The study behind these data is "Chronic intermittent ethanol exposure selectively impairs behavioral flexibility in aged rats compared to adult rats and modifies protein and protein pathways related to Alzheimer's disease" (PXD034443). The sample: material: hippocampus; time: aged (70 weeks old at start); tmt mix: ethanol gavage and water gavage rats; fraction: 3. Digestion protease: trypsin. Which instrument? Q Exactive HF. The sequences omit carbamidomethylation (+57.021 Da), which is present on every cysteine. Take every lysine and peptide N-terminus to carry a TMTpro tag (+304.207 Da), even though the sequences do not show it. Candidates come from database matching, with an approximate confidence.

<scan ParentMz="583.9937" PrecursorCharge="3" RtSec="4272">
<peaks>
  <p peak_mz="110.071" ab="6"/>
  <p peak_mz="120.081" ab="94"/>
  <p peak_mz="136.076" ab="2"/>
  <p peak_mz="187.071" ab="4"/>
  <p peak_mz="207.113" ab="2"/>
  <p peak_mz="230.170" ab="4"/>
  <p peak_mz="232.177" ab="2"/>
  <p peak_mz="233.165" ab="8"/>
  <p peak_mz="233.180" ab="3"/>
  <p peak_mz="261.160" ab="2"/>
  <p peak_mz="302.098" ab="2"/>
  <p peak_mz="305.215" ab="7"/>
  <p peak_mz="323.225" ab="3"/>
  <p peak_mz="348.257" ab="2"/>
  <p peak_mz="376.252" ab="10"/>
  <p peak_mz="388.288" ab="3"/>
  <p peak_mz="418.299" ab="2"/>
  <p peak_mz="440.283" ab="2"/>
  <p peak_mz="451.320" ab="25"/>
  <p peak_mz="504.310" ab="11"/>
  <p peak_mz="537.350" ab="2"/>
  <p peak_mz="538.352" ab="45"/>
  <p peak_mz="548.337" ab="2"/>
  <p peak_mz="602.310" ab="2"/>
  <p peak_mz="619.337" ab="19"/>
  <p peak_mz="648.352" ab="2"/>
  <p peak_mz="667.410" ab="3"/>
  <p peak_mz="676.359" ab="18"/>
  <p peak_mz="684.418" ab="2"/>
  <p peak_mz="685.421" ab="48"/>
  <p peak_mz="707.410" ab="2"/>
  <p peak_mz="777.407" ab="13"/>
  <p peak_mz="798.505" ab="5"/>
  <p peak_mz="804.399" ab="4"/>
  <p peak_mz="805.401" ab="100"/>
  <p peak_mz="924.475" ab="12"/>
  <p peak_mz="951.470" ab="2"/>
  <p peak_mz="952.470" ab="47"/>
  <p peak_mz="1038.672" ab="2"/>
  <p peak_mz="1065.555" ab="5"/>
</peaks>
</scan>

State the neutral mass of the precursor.
The calculation (m/z − 1.00728) × 3 returns 1748.959 Da.

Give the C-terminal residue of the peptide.
Lysine, i.e. K.

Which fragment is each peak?
451.320 [y1 +K]; 538.352 [y2 +S]; 685.421 [y3 +F]; 798.505 [y4 +I]; 376.252 [b1 +A]; 504.310 [b2 +Q]; 619.337 [b3 +D]; 676.359 [b4 +G]; 805.401 [b5 +E]; 952.470 [b6 +F]; 1065.555 [b7 +I]; 667.410 [y3-H2O]; 602.310 [b3-NH3]; 348.257 [a1]; 777.407 [a5]; 924.475 [a6]; 187.071 [internal GE]; 233.165 [internal FI-CO]; 261.160 [internal FI]; 302.098 [internal DGE]; 120.081 [imm(F)]; 305.215 [intact tag]

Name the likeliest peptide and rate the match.
AQDGEFIFSK
ID confidence: secure, 99%

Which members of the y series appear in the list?
y1, y2, y3 and y4.

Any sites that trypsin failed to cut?
The peptide contains none.

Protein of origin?
Prostaglandin F2 receptor negative regulator (Ptgfrn, Q62786), residues 483 to 492.

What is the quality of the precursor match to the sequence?
The mass error is -0.1 ppm, as the calculated m/z is 583.9938.